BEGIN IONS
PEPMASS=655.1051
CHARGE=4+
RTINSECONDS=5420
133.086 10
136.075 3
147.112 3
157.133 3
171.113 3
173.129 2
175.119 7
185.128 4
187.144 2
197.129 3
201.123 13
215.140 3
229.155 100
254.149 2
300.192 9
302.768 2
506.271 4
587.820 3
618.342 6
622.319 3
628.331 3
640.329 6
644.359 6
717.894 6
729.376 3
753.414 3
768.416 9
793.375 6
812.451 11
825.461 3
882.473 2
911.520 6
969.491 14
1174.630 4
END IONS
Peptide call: VPTPTGSLTDLTFIAEKEVSVDAVK
Posterior probability: 90%
Next best: none
Modifications: none | Elemental formula: C117H193N27O40 | Theoretical neutral mass: 2616.3898 Da | Error: +0.6 ppm | Matched intensity: 78% | Bonds covered: 11 of 24 | Measured neutral mass: 2616.391 Da
Peak assignments: y(1)+ = 147.112, y(6)+ = 618.342, y(11)+ = 1174.630, y(11)++ = 587.820, y(12)++ = 644.359, y(13)++ = 717.894, y(14)++ = 768.416, y(16)++ = 882.473, b(2)+ = 197.129, b(7)+ = 640.329, b(8)+ = 753.414, b(10)+ = 969.491, y(2)-NH3+ = 229.155, y(3)-NH3+ = 300.192, b(7)-H2O+ = 622.319, int. IA-CO = 157.133, int. AV = 171.113, int. SL-CO = 173.129, int. IA = 185.128, int. LT-CO = 187.144, int. SL = 201.123, int. LT = 215.140

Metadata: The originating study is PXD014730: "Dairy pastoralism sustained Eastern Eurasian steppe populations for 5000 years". Dental calculus demineralized, proteins extracted with a modified SP3 protocol, digested and analysed by LC-MS/MS on a Thermo Q Exactive. The sample: organism: Homo sapiens (ancient); material: dental calculus; extract: demineralized, SP3 protein extraction. The proteins were cleaved with trypsin. These spectra were measured on Q Exactive.